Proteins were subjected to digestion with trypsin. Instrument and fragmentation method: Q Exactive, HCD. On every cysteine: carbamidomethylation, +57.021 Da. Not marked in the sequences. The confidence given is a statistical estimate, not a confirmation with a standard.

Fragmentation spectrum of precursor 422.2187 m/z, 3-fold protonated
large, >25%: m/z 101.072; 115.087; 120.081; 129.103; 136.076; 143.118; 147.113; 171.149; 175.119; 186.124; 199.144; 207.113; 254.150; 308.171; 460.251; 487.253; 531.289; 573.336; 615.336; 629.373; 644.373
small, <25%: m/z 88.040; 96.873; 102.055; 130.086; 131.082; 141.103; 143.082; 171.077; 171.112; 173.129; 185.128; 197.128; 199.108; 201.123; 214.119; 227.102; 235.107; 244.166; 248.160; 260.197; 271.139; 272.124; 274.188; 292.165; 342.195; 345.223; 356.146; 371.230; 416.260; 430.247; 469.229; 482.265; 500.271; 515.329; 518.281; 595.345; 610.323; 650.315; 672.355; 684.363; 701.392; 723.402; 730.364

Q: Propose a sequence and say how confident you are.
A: {"YKSGVDPEELK": 0.99}

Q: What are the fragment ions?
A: 88.040 immonium D, 102.055 immonium E, 129.103 y1-H2O, 130.086 y1-NH3, 136.076 immonium Y, 147.113 y1, 260.197 y2, 272.124 GVD internal, 292.165 b2, 308.171 y5^2, 356.146 PEE internal, 371.230 y3-H2O, 469.229 PEEL internal, 500.271 y4-H2O, 518.281 y4, 615.336 y5, 650.315 b6, 730.364 y6

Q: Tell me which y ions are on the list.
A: y1, y2, y4, y5 and y6.

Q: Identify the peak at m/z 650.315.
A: m/z 650.315, ion b6, the first 6 residues (YKSGVD), charge 1+.

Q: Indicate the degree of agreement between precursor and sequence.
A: The expected m/z is 422.2188, making the error -0.3 ppm.